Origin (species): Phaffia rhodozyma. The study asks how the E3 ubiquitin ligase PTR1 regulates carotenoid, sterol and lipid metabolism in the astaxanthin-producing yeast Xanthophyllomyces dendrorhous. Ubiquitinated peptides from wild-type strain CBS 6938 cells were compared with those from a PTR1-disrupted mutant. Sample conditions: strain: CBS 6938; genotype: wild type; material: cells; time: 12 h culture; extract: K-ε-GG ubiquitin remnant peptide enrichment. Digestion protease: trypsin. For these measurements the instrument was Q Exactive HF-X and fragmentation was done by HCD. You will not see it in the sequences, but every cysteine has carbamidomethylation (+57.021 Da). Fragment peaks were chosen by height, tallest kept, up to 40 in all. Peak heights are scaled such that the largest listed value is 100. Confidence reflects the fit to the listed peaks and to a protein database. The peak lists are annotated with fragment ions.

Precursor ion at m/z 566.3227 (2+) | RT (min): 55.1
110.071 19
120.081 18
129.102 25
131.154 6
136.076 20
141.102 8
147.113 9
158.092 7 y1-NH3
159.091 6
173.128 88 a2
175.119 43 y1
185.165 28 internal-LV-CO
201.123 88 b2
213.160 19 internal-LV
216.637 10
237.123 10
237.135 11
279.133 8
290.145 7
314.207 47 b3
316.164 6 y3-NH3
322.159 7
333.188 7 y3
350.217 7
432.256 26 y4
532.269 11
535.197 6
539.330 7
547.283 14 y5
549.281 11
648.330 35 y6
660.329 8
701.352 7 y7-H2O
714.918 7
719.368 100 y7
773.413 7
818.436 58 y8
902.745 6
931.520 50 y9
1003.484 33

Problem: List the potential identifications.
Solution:
* SILVATDVASR - 0.99

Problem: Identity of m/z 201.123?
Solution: The peak at m/z 201.123 is assigned to b2, which represents the first 2 residues (SI), charge 1+.

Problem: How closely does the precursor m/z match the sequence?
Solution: Calculation gives m/z 566.3220, hence an error of +1.2 ppm.

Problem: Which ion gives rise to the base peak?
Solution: The ion observed at m/z 719.368 is y7. It represents the last 7 residues (ATDVASR), charge 1+.

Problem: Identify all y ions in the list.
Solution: y1, y3, y4, y5, y6, y7, y8 and y9.